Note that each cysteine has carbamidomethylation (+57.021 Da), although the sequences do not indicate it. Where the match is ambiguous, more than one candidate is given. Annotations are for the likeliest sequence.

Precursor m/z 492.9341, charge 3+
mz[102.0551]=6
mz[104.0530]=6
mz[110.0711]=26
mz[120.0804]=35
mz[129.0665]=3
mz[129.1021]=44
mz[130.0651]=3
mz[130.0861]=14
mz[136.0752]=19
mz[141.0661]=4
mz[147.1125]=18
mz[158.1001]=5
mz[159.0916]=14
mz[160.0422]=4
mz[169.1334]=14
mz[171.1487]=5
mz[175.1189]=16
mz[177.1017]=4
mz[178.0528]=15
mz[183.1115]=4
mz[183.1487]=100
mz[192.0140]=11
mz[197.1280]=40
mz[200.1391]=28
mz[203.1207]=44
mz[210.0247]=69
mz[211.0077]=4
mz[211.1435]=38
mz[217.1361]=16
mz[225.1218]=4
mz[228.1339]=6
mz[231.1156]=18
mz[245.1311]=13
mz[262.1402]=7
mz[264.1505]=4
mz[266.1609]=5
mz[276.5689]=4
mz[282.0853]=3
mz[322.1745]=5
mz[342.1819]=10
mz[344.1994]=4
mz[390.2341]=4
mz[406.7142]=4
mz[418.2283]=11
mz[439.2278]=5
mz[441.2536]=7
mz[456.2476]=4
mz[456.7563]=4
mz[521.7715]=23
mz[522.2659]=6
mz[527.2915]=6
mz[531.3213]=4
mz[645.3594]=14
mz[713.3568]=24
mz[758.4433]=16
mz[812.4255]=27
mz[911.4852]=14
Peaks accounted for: 147.11 [y1 +K]; 262.14 [y2 +D]; 390.23 [y3 +K]; 527.29 [y4 +H]; 264.15 [y4++]; 713.36 [y6 +GE]; 812.43 [y7 +V]; 406.71 [y7++]; 911.49 [y8 +V]; 456.25 [y8++]; 521.77 [y9++ +M]; 225.12 [b2 +(pyro)-QL]; 322.17 [b3 +P]; 129.10 [y1-H2O]; 130.09 [y1-NH3]; 418.23 [b4-NH3]; 197.13 [a2]; 342.18 [internal PIM]; 344.20 [internal IMV]; 441.25 [internal PIMV]; 102.06 [immonium E]; 104.05 [immonium M]; 110.07 [immonium H]
Match: (pyro)-QLPIMVVGEHKDK
ID confidence: 99%
Lower-ranked matches: n/a
PTMs: cyclisation to pyroglutamate on the N-terminus | Molecular formula: C66H109N17O19S | Precursor error: -0.1 ppm | Explained intensity: 36% | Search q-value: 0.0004 | Protein match: WD repeat-containing protein 47 (WDR47, O94967) | Position in protein: 878-890 | Taxon: Homo sapiens

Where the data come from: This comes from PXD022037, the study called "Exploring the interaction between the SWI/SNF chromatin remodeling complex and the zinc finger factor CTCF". Material from Homo sapiens was analysed. Sample details: strain: WiT49; material: cell lysate immunoprecipitate; genotype: CTCF overexpression; treatment: anti-CTCF immunoprecipitation; lysate pretreatment: none. enzyme=trypsin. Fragment spectra were generated by HCD and measured on Q Exactive HF.